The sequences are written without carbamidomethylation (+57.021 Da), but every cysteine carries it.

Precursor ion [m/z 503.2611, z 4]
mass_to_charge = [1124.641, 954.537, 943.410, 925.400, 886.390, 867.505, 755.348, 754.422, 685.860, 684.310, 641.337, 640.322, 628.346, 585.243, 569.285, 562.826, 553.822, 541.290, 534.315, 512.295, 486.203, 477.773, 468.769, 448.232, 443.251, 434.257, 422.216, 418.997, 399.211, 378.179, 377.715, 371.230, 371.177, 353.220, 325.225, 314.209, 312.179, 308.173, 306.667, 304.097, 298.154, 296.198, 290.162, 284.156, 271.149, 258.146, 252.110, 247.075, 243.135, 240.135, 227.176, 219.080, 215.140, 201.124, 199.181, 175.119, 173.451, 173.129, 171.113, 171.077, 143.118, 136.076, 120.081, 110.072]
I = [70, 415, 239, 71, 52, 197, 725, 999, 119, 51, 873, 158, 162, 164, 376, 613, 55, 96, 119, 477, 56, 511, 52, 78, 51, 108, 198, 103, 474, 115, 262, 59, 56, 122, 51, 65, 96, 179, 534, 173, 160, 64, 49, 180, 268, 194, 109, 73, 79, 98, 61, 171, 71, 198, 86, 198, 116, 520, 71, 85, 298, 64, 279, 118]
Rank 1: AVHNFADMGLSILEISHR (prob. 0.99)
PTMs: none; Elemental formula: C88H140N26O26S; Matched intensity: 84%; Bonds covered: 16 of 17; Neutral mass: 2009.015 Da
Annotated peaks: 110.072 -> H immonium; 120.081 -> F immonium; 143.118 -> a2; 171.113 -> b2; 173.129 -> internal LS-CO; 175.119 -> y1; 199.181 -> internal IL-CO; 201.124 -> internal LS; 215.140 -> internal LE-CO; 219.080 -> internal DM-CO; 227.176 -> internal IL; 240.135 -> internal GLS-H2O; 243.135 -> internal LE; 247.075 -> internal DM; 252.110 -> internal HN; 258.146 -> internal GLS; 290.162 -> b3-H2O; 296.198 -> internal LSI-H2O; 304.097 -> internal DMG; 308.173 -> b3; 312.179 -> y2; 314.209 -> internal LSI; 371.230 -> internal GLSI; 377.715 -> y6++; 378.179 -> b7++; 399.211 -> y3; 422.216 -> b4; 434.257 -> y7++; 443.251 -> internal SILE; 468.769 -> y8-H2O++; 477.773 -> y8++; 512.295 -> y4; 534.315 -> y9++; 541.290 -> a5; 553.822 -> y10-H2O++; 562.826 -> y10++; 569.285 -> b5; 628.346 -> y11++; 640.322 -> b6; 641.337 -> y5; 685.860 -> y12++; 754.422 -> y6; 755.348 -> b7; 867.505 -> y7; 886.390 -> b8; 925.400 -> b9-H2O; 943.410 -> b9; 954.537 -> y8; 1124.641 -> y10

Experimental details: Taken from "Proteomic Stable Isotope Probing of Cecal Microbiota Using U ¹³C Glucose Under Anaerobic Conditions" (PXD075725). Recorded for this sample: organism: mouse cecal microbiota; treatment: 100% U-13C glucose labelling; medium: deoxygenated M9 medium with 0.3 g/L sodium thioglycolate; setting: anaerobic incubation. The digesting enzyme was trypsin. Fragmentation was carried out by HCD, with Orbitrap Fusion Lumos as the instrument.